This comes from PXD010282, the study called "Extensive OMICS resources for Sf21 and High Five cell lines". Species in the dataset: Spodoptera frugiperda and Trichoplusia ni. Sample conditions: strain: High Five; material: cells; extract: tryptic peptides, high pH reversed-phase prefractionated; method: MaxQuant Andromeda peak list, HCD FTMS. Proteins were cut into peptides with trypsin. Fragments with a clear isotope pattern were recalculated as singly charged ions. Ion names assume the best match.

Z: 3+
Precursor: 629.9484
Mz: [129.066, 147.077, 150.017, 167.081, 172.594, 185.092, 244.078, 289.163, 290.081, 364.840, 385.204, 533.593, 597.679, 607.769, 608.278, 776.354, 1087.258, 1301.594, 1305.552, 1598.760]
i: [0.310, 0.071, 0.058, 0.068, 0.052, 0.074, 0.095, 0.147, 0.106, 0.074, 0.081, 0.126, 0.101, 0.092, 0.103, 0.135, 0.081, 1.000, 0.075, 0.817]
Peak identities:
167.081,int PS-H2O
185.092,int PS
289.163,y2
290.081,b2
533.593,y13³⁺
776.354,y6
1301.594,y10
1598.760,y13
Leading candidate: EC(cam)PSIPQHYKDEDNR
How sure: 90%
Modified residues: carbamidomethylation on C2; Explained intensity: 67%; Bond coverage: 4 of 14; Precursor neutral mass: 1886.823 Da